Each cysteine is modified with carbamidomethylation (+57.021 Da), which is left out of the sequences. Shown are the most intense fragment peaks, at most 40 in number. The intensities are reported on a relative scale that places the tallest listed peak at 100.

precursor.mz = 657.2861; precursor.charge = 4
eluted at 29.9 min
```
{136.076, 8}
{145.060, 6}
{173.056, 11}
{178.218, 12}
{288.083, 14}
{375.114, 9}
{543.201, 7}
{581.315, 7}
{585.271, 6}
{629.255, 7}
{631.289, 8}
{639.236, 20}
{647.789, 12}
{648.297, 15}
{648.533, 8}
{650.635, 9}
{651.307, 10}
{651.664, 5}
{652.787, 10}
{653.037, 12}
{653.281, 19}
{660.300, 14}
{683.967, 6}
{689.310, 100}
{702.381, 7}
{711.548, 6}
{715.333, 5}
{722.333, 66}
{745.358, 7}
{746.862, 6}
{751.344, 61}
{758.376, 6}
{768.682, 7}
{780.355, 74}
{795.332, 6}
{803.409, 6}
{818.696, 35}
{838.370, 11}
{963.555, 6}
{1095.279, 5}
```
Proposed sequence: DGDSSVSSGRLSCSSGGHDVCVSWK, probable, 90%
Cleavages seen: 7 of 24
Fragment assignments: 631.289 (y17+++); 660.300 (y18+++); 689.310 (y19+++); 722.333 (y20+++); 751.344 (y21+++); 780.355 (y22+++); 818.696 (y23+++); 173.056 (b2); 288.083 (b3); 375.114 (b4); 543.201 (b6-H2O); 145.060 (a2); 652.787 (parent-H2O++++); 653.037 (parent-H2O++++ iso1)

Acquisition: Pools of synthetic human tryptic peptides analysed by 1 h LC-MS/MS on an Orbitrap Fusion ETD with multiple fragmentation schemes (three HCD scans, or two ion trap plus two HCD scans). Conditions of this sample: run type: standard. Ions fragmented via HCD. Material: synthetic peptides.